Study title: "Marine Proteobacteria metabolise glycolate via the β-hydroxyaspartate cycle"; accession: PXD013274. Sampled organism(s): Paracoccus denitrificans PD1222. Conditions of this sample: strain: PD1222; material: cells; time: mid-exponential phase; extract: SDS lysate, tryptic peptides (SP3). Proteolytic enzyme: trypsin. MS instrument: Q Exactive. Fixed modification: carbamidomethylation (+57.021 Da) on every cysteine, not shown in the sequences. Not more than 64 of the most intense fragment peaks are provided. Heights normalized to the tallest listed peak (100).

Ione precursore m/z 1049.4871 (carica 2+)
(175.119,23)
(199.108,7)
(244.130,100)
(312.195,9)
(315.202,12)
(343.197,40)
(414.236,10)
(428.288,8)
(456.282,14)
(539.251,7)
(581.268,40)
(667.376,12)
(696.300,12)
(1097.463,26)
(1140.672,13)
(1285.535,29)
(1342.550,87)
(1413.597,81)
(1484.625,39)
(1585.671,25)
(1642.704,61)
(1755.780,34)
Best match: SGVVLGTAAGGMNTWDENYR (0.99)
Chemical formula: C89H136N26O31S; Calculated monoisotopic mass: 2096.9586 Da; Error: +0.5 ppm; Matched intensity: 93%; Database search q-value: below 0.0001; Taxon: Paracoccus denitrificans
Assigned peaks:
(175.119,23) [y1]
(199.108,7) [?]
(244.130,100) [b3]
(312.195,9) [?]
(315.202,12) [a4]
(343.197,40) [b4]
(414.236,10) [?]
(428.288,8) [a5]
(456.282,14) [b5]
(539.251,7) [?]
(581.268,40) [y4]
(667.376,12) [b8-H2O]
(696.300,12) [y5]
(1097.463,26) [y8]
(1140.672,13) [?]
(1285.535,29) [y10]
(1342.550,87) [y11]
(1413.597,81) [y12]
(1484.625,39) [y13]
(1585.671,25) [y14]
(1642.704,61) [y15]
(1755.780,34) [y16]